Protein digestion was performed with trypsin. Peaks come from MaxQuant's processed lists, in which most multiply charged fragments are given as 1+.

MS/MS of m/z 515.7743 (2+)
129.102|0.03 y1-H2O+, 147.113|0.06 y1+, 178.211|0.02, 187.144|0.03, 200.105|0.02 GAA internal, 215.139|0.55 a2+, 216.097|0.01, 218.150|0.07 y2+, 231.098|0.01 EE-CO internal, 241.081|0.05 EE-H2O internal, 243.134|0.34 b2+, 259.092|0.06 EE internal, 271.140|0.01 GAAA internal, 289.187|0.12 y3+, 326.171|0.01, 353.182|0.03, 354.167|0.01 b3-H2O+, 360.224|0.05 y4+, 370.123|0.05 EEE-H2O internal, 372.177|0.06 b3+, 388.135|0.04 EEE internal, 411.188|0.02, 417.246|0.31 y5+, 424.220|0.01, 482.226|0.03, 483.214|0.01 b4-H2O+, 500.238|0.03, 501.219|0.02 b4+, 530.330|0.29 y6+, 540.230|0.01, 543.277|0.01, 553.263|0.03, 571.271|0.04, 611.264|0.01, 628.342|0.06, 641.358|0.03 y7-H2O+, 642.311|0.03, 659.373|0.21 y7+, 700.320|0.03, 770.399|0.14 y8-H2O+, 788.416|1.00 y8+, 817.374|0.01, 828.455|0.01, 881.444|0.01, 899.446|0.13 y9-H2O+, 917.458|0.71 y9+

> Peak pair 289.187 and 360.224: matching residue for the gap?
The match is alanine (A): gap 71.037, residue mass 71.037.

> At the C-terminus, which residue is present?
The residue is lysine (K).

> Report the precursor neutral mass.
Taking the proton mass 1.00728 off the m/z and then multiplying by 2 gives 1029.534 Da.

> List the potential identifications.
1) IEEELGAAAK: very strong, 99%

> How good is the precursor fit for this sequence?
The calculated m/z is 515.7744, so the error is -0.2 ppm.

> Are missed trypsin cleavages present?
Zero missed sites.

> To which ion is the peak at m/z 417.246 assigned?
Identity of m/z 417.246: y5+ - the last 5 residues (GAAAK), charge 1+.

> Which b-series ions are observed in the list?
b2, b3 and b4.